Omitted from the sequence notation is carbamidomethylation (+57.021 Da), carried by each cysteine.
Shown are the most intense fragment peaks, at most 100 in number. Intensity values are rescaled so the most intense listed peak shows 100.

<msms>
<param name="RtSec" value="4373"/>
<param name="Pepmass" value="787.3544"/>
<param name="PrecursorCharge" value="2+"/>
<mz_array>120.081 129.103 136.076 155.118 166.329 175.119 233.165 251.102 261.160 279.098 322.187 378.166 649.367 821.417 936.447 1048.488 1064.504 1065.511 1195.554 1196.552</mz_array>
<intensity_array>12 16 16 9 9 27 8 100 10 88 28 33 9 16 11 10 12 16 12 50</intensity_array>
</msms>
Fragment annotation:
ion	m/z
y1 +R	175.12
y2 +F	322.19
y5 +VVE	649.37
y7 +GD	821.42
y8 +D	936.45
y9 +Q	1064.50
y10 +M	1195.55
b2 +DY	279.10
b3 +V	378.17
a2	251.10
immonium F	120.08
immonium Y	136.08
y9 iso1	1065.51
y10 iso1	1196.55
Match: DYVMQDGDVVEFR via the M+1 peak 90%
Modified residues: none
Theoretical neutral mass: 1571.6926 Da
Measured neutral mass: 1572.694 Da (M+1 peak)
Order taken from the database: D1-Y2, G7-D8, V9-E11

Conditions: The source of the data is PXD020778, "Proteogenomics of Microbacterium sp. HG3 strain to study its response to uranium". Organism of origin: Microbacterium sp. The sample: strain: HG3. Protein digestion was performed with trypsin. The instrument used was Q Exactive HF.